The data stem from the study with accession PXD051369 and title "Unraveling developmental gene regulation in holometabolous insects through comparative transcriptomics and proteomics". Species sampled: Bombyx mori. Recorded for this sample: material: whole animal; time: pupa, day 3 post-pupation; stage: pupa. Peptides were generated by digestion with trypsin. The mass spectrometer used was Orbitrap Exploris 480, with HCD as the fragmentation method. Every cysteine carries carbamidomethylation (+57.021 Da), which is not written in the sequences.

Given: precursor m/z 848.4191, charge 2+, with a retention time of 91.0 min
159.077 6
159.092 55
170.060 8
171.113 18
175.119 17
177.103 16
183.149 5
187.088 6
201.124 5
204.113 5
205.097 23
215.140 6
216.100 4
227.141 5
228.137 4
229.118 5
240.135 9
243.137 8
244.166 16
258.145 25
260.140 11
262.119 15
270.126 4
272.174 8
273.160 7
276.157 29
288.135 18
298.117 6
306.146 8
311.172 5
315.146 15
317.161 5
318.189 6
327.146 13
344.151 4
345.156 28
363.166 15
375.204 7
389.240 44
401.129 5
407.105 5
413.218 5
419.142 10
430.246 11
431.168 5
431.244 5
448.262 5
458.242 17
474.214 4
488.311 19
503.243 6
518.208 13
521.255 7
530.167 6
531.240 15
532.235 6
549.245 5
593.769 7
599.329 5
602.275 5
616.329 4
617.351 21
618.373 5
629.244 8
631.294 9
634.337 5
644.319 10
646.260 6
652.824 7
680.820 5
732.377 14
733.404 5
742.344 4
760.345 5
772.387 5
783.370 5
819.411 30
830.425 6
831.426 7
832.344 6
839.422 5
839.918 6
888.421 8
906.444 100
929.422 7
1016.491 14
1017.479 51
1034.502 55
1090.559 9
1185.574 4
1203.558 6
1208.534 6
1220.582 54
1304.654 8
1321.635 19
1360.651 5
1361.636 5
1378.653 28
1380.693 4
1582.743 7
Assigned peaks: y(2) (276.157); y(3) (389.240); y(4) (488.311); y(5) (617.351); y(6) (732.377); y(7) (819.411); y(8) (906.444); y(9) (1034.502); y(10) (1220.582); y(11) (1321.635); y(12) (1378.653); y(14) (1582.743); b(2) (171.113); b(4) (375.204); b(11) (1208.534); y(2)-H2O (258.145); y(9)-H2O (1016.491); y(9)-NH3 (1017.479); y(10)-NH3 (1203.558); y(12)-H2O (1360.651); y(12)-NH3 (1361.636); y(12)-H2O++ (680.820); b(5)-H2O (458.242); b(6)-H2O (644.319); b(7)-H2O (772.387); int. GT (159.077); int. GF-CO (177.103); int. EV-CO (201.124); int. GF (205.097); int. LE-CO (215.140); int. QS (216.100); int. EV (229.118); int. LE (243.137); int. TW-CO (260.140); int. GFG (262.119); int. TW-H2O (270.126); int. TW (288.135); int. FGT (306.146); int. WQ (315.146); int. GTW-H2O (327.146); int. GTW (345.156); int. GFGT (363.166); int. SSDE (419.142); imm W (159.092)
Putative peptide: IGFGTWQSSDEVLEK
Estimated probability: 0.99
Molecular formula: C76H114N18O26 | Matched intensity: 70% | Bonds covered: 13 of 14 | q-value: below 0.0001 | Protein's organism: Bombyx mori | Neutral mass: 1694.824 Da